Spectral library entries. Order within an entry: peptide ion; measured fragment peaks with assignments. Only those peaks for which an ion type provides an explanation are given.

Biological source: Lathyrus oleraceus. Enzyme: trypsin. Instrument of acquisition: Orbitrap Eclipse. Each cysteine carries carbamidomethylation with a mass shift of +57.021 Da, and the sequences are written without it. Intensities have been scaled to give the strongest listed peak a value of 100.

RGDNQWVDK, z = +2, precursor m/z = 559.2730
84.081/27 = imm(K-NH3)
129.102/76 = y_1-H2O
130.086/35 = y_1-NH3
147.113/82 = y_1
159.091/63 = imm(W)
244.131/10 = y_2-H2O
262.140/76 = y_2
329.156/16 = b_3
361.207/15 = y_3
379.174/9 = b_6(2+)
443.200/11 = b_4
543.264/12 = a_5
550.762/19 = precursor-NH3(2+)
571.257/100 = b_5
729.340/34 = a_6
757.333/65 = b_6
828.407/55 = a_7
856.400/48 = b_7
971.429/47 = b_8
Match probability: 0.99

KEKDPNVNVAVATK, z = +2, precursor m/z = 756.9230
129.102/100 = y_1-H2O
130.086/19 = y_1-NH3
147.113/31 = y_1
186.124/9 = internal-NV-CO
212.103/9 = internal-PN
214.119/9 = internal-NV
230.150/14 = a_2
240.134/64 = b_2-H2O
244.129/12 = internal-KD
248.161/59 = y_2
258.145/16 = b_2
311.172/13 = internal-PNV
319.198/73 = y_3
355.162/11 = internal-EKD-H2O
373.173/19 = internal-EKD
386.241/27 = b_3
418.267/29 = y_4
425.216/12 = internal-PNVN
483.258/60 = b_4-H2O
489.304/32 = y_5
501.269/67 = b_4
524.284/14 = internal-PNVNV
548.296/12 = b_10(2+)
588.374/11 = y_6
595.322/13 = internal-PNVNVA
628.356/15 = y_12(2+)
702.416/18 = y_7
748.418/52 = precursor-NH3(2+)
801.489/8 = y_8
811.431/12 = b_7
1012.581/97 = y_10
1095.583/12 = b_10
1127.607/19 = y_11
1194.651/10 = b_11
Match probability: 0.99

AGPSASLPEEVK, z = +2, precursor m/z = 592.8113
86.096/23 = imm(L/I)
129.102/21 = y_1-H2O
130.086/18 = y_1-NH3
147.113/37 = y_1
226.119/27 = b_3
246.181/20 = y_2
295.141/18 = b_4-H2O
313.151/10 = b_4
356.146/19 = internal-PEE
366.178/16 = b_5-H2O
375.225/7 = y_3
455.214/15 = internal-PEEV
471.250/9 = y_9-H2O(2+)
519.778/9 = y_10-H2O(2+)
528.783/79 = y_10(2+)
548.286/10 = y_11-H2O(2+)
583.804/7 = precursor-H2O(2+)
601.320/100 = y_5
714.404/22 = y_6
801.436/78 = y_7
872.473/58 = y_8
941.493/9 = y_9-H2O
959.503/68 = y_9
Match probability: 0.99

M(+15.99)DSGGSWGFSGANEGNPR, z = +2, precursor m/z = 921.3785
159.091/4 = imm(W)
175.119/3 = y_1
199.071/4 = b_2-CH4SO
245.059/2 = b_2-H2O
255.145/5 = y_2-NH3
263.070/20 = b_2
272.172/23 = y_2
286.103/3 = b_3-CH4SO
332.092/2 = b_3-H2O
350.102/7 = b_3
369.189/2 = y_3-NH3
386.215/5 = y_3
389.113/2 = b_4-H2O
400.146/3 = b_5-CH4SO
407.123/3 = b_4
443.237/19 = y_4
446.135/3 = b_5-H2O
464.147/4 = b_5
487.177/3 = b_6-CH4SO
533.166/7 = b_6-H2O
551.177/5 = b_6
572.280/7 = y_5
669.295/2 = y_6-NH3
673.255/4 = b_7-CH4SO
686.322/14 = y_6
709.261/3 = a_7
719.246/4 = b_7-H2O
737.254/3 = b_7
757.359/9 = y_7
776.274/3 = b_8-H2O
814.381/33 = y_8
883.405/2 = y_9-H2O
884.384/3 = y_9-NH3
901.413/64 = y_9
1048.480/30 = y_10
1087.490/4 = y_11-H2O
1088.477/5 = y_11-NH3
1105.502/100 = y_11
1274.555/3 = y_12-NH3
1291.582/41 = y_12
1378.612/17 = y_13
1435.638/11 = y_14
1492.655/14 = y_15
1579.686/6 = y_16
Match probability: 0.99